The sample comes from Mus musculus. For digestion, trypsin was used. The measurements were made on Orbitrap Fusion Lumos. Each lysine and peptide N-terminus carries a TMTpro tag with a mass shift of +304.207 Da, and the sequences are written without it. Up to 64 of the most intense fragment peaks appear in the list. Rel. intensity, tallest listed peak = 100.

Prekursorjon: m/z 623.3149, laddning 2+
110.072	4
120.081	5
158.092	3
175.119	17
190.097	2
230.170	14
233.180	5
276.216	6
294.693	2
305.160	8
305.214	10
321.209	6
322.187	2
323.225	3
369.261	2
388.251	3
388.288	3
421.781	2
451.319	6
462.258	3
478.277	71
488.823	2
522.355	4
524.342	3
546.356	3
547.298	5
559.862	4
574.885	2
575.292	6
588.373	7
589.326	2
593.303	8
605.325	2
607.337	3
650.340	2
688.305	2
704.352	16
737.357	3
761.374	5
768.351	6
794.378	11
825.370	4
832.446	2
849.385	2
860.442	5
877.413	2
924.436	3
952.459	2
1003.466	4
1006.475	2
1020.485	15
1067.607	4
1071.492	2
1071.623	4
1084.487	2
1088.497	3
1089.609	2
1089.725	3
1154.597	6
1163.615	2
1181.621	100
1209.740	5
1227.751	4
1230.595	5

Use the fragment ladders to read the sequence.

The neutral mass of the precursor (m/z 623.3149, 2+) is 1244.615 Da.

We read the y series from the C-terminus, starting from water plus a proton (19.018):
y1 175.119: +156.101 = R
y2 322.187: +147.068 = F
y 478.277: +156.090 = a gap consistent with R, or G + V
y 593.303: +115.026 = maybe D
y 737.357: +144.054 = a gap consistent with G + S
y 794.378: +57.021 = G
Delta (MH+ - last y): 451.24 = M(+15.99) with the terminal +304.21

b series from the N-terminal end, starting value H+ (1.007):
b 768.351: +767.344 = a gap, left open
b 825.370: +57.019 = G
b 924.436: +99.066 = V
Delta (MH+ - H2O - last b): 303.18 = a gap consistent with F + R

These singly charged ions give only part of the sequence: M[+15.9949]G{144.054}{115.026}GVFR.

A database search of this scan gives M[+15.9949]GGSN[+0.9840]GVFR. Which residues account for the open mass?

GS weighs 144.053, for the gap of 144.054.
N[+0.9840] weighs 115.027, for the gap of 115.026.
Peptide mass: 1244.614 Da (calculated).

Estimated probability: 99%
Fragment ions: 175.119 is y1 +R | 322.187 is y2 +F | 478.277 is y4 +GV | 593.303 is y5 +N[+0.9840] | 737.357 is y7 +GS | 794.378 is y8 +G | 768.351 is b5 | 825.370 is b6 +G | 924.436 is b7 +V | 158.092 is y1-NH3 | 305.160 is y2-NH3 | 589.326 is b4-CH4SO | 704.352 is b5-CH4SO | 761.374 is b6-CH4SO | 860.442 is b7-CH4SO | 120.081 is immonium F | 305.214 is cleaved tag